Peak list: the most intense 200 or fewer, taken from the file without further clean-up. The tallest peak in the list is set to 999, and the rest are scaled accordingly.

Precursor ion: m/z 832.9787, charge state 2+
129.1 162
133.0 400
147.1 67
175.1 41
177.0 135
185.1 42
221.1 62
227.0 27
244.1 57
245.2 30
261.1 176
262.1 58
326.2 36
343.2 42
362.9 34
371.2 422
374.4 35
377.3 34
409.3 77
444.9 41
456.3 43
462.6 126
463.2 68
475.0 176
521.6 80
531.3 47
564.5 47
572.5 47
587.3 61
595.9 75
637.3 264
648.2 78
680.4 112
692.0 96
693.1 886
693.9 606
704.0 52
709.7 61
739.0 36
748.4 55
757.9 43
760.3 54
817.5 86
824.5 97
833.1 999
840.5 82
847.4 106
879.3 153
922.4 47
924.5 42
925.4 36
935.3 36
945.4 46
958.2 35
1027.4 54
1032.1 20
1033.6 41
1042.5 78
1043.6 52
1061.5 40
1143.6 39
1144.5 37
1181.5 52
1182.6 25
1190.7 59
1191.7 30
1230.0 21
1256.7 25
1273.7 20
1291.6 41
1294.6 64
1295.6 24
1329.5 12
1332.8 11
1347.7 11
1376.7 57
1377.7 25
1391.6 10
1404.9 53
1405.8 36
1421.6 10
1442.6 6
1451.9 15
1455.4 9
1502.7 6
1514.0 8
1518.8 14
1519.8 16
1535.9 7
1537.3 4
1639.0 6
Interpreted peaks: 129.1 y1-H2O; 147.1 y1; 244.1 y2-NH3; 261.1 y2; 343.2 a3; 371.2 b3; 409.3 b7++; 456.3 a4; 475.0 b8++; 564.5 b5-NH3; 595.9 b10++; 648.2 y11++; 680.4 b6; 817.5 b7; 1033.6 a9; 1061.5 b9; 1190.7 b10; 1191.7 b10 isotope; 1273.7 b11-H2O; 1291.6 b11; 1294.6 y11; 1295.6 y11 isotope; 1404.9 b12; 1405.8 b12 isotope; 1518.8 b13; 1519.8 b13 isotope
Assignment: TIRIPVHMIETINK 99%
Mods: none; Calculated mass: 1663.9443 Da; Precursor error: -0.9 ppm; Bond coverage: 9 of 13; Neutral mass: 1663.943 Da

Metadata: Peptides were produced with trypsin as the protease. MS/MS on Orbitrap Fusion, fragmentation by HCD. Expect fragment mass errors of up to 0.5 m/z.